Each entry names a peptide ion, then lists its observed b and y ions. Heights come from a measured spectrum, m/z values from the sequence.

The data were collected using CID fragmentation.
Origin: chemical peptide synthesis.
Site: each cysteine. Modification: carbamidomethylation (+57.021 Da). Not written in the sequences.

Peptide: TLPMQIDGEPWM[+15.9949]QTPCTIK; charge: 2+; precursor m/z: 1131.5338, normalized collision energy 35
361.245	10	y3
443.232	3	b4
521.275	26	y4
571.291	11	b5
618.328	173	y5
684.375	31	b6
719.376	93	y6
732.336	9	y12 2+
799.402	48	b7
846.392	9	y14 2+
847.434	37	y7
856.423	18	b8
910.421	19	y15 2+
975.942	17	y16 2+
985.466	255	b9
994.470	43	y8
1024.468	999	y17 2+
1081.010	7	y18 2+
1082.519	19	b10
1180.549	10	y9
1268.598	23	b11
1277.602	584	y10
1406.644	36	y11
1415.633	23	b12
1463.666	180	y12
1543.692	66	b13
1578.693	161	y13
1644.740	96	b14
1691.777	53	y14
1741.792	9	b15
1819.835	11	y15
1901.823	10	b16

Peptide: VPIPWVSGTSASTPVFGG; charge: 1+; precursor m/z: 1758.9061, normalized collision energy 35
577.298	18	y6
593.345	72	b5
664.330	13	y7
692.413	53	b6
735.367	15	y8
779.445	45	b7
822.399	36	y9
836.466	24	b8
923.447	14	y10
937.514	58	b9
980.468	44	y11
1024.546	46	b10
1067.500	100	y12
1095.583	259	b11
1166.569	112	y13
1182.615	113	b12
1283.663	370	b13
1352.648	16	y14
1380.716	47	b14
1449.701	999	y15
1479.784	315	b15
1562.785	89	y16
1626.853	265	b16
1659.838	59	y17
1683.874	104	b17

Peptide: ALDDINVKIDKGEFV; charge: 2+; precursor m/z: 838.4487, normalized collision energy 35
265.155	62	y2
300.155	74	b3
394.197	10	y3
415.182	299	b4
435.240	4	b8 2+
451.219	21	y4
468.263	18	y8 2+
517.798	11	y9 2+
528.266	131	b5
549.295	6	b10 2+
574.819	87	y10 2+
579.314	345	y5
613.343	40	b11 2+
631.361	373	y11 2+
642.309	155	b6
688.875	656	y12 2+
694.341	368	y6
706.375	372	b13 2+
741.378	398	b7
746.388	473	y13 2+
779.909	615	b14 2+
802.930	81	y14 2+
807.425	460	y7
869.473	61	b8
935.520	999	y8
982.557	345	b9
1034.588	285	y9
1097.584	375	b10
1148.631	673	y10
1225.679	259	b11
1261.715	119	y11
1282.700	51	b12
1376.742	45	y12
1411.743	180	b13
1491.769	65	y13
1558.811	1	b14